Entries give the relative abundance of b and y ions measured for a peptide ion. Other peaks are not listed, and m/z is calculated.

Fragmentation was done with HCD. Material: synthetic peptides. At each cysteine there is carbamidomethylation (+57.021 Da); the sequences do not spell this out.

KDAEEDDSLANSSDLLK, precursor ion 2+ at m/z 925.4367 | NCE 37
147.113 100 [y1] | 260.197 84 [y2] | 1003.421 64 [b9] | 1074.459 59 [b10] | 244.129 57 [b2]
847.452 56 [y8] | 373.281 51 [y3] | 890.337 46 [b8] | 662.372 44 [y6] | 776.415 44 [y7]
803.305 41 [b7] | 315.166 38 [b3] | 688.278 38 [b6] | 575.340 33 [y5] | 1047.568 33 [y10]
488.308 30 [y4] | 1477.593 30 [b14] | 444.209 26 [b4] | 573.251 26 [b5] | 1162.595 21 [y11]
1277.622 20 [y12] | 1188.501 16 [b11] | 502.214 15 [b9 2+] | 960.536 15 [y9] | 1406.665 15 [y13]
638.270 11 [b12 2+] | 1606.744 8 [y15] | 1590.677 7 [b15] | 1721.771 7 [y16] | 537.733 5 [b10 2+]
594.754 5 [b11 2+] | 1275.534 5 [b12] | 445.672 3 [b8 2+] | 739.300 3 [b14 2+] | 1535.707 3 [y14]
1703.761 3 [b16] | 1362.566 2 [b13]

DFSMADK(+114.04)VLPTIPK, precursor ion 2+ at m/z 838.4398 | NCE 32
244.166 100 [y2] | 555.350 52 [y5] | 350.135 28 [b3] | 668.434 20 [y6] | 263.103 18 [b2]
1124.667 17 [y9] | 767.503 15 [y7] | 1195.704 15 [y10] | 1121.530 14 [b9] | 147.113 10 [y1]
1008.445 9 [b8] | 1009.640 9 [y8] | 357.250 7 [y3] | 1413.777 5 [y12] | 1432.714 5 [b12]
552.212 4 [b5] | 663.876 4 [y11 2+] | 667.239 4 [b6] | 909.377 4 [b7] | 1319.630 4 [b11]
481.175 3 [b4] | 598.356 3 [y10 2+] | 707.392 3 [y12 2+] | 1326.745 3 [y11]

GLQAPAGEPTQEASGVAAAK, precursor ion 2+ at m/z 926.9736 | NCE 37
299.171 100 [b3] | 1129.585 79 [y12] | 171.113 48 [b2] | 1483.739 32 [y16] | 603.346 27 [y7]
674.383 27 [y8] | 360.224 25 [y4] | 370.208 18 [b4] | 516.314 18 [y6] | 218.150 17 [y2]
742.373 16 [y16 2+] | 803.426 16 [y9] | 565.296 15 [y12 2+] | 1315.649 15 [y14] | 147.113 12 [y1]
289.187 12 [y3] | 459.293 9 [y5] | 1386.686 9 [y15] | 931.484 8 [y10] | 1032.532 8 [y11]
467.261 5 [b5] | 724.362 5 [b8] | 1258.627 4 [y13] | 1554.776 4 [y17] | 595.320 3 [b7]
1337.633 3 [b14] | 777.892 2 [y17 2+] | 516.770 1 [y11 2+]

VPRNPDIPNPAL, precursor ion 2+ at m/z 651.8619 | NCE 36
679.352 100 [b6] | 1003.532 83 [b9] | 792.436 58 [b7] | 300.192 50 [y3] | 203.139 6 [y2]
340.180 6 [b6 2+] | 467.272 6 [b4] | 502.270 5 [b9 2+] | 511.287 5 [y5] | 353.230 4 [b3]
445.248 4 [b8 2+] | 889.489 4 [b8] | 396.722 3 [b7 2+] | 132.102 2 [y1] | 197.128 2 [b2]
414.235 2 [y4] | 550.796 2 [b10 2+] | 1106.595 1 [y10] | 1203.648 1 [y11]

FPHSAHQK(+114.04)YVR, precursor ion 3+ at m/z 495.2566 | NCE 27
620.321 100 [y9 2+] | 551.791 50 [y8 2+] | 668.847 32 [y10 2+] | 245.128 23 [b2] | 679.389 18 [y4]
175.119 14 [y1] | 437.251 11 [y3] | 807.447 11 [y5] | 235.113 9 [b4 2+] | 472.757 9 [y6 2+]
677.315 9 [b6] | 339.161 7 [b6 2+] | 382.187 7 [b3] | 403.191 5 [b7 2+] | 1015.543 5 [y7]
1102.575 5 [y8]

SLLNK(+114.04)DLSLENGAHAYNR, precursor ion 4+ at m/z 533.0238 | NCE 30
616.294 100 [y11 2+] | 201.123 68 [b2] | 516.236 66 [y9 2+] | 572.778 54 [y10 2+] | 730.350 43 [y13 2+]
643.657 36 [y16 3+] | 451.715 34 [y8 2+] | 605.963 34 [y15 3+] | 660.321 31 [y5] | 672.836 31 [y12 2+]
523.262 30 [y4] | 452.225 29 [y3] | 567.948 24 [y14 3+] | 731.358 22 [y6] | 785.415 20 [b6]
330.664 17 [y5 2+] | 902.423 17 [y8] | 788.380 15 [y7] | 851.419 15 [y14 2+] | 1031.465 10 [y9]
175.119 7 [y1] | 394.694 7 [y7 2+] | 289.162 6 [y2] | 670.388 6 [b5] | 681.352 6 [y17 3+]
314.207 5 [b3] | 382.188 5 [y10 3+] | 898.499 5 [b7] | 393.211 4 [b6 2+] | 428.250 4 [b4]
985.531 4 [b8] | 652.325 3 [b17 3+] | 908.440 3 [y15 2+]

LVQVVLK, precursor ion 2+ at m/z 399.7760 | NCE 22
586.392 100 [y5] | 213.160 34 [b2] | 685.461 23 [y6] | 458.334 12 [y4] | 260.197 6 [y2]
341.218 6 [b3] | 147.113 5 [y1] | 359.265 5 [y3] | 440.287 5 [b4] | 343.234 4 [y6 2+]
293.700 3 [y5 2+] | 539.355 2 [b5]

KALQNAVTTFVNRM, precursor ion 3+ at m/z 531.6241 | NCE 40
519.271 100 [y4] | 666.339 91 [y5] | 868.435 77 [y7] | 420.202 55 [y3] | 626.362 54 [b6]
767.387 53 [y6] | 150.058 47 [y1] | 555.325 47 [b5] | 441.282 18 [b4] | 278.166 14 [b5 2+]
725.430 14 [b7] | 313.685 12 [b6 2+] | 313.223 11 [b3] | 967.503 9 [y8]

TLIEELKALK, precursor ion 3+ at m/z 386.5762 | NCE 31
830.498 100 [y7] | 215.139 77 [b2] | 701.456 63 [y6] | 472.295 47 [y8 2+] | 415.753 26 [y7 2+]
572.413 23 [y5] | 147.113 21 [y1] | 331.234 17 [y3] | 459.329 17 [y4] | 260.197 8 [y2]
528.837 7 [y9 2+] | 286.710 5 [y5 2+] | 943.582 5 [y8] | 351.231 3 [y6 2+]

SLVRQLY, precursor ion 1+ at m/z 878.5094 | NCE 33
456.293 100 [b4] | 201.123 34 [b2] | 697.436 34 [b6] | 584.352 23 [b5] | 300.192 20 [b3]
579.325 12 [y4] | 423.224 8 [y3] | 182.081 7 [y1] | 678.393 7 [y5]

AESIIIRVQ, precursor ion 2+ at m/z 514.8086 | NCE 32
628.414 100 [y5] | 828.530 79 [y7] | 515.330 64 [y4] | 201.087 37 [b2] | 288.119 22 [b3]
741.498 22 [y6] | 402.246 18 [y3] | 147.076 11 [y1] | 401.203 5 [b4] | 246.145 4 [y2]
314.711 4 [y5 2+] | 783.472 4 [b7] | 957.573 1 [y8]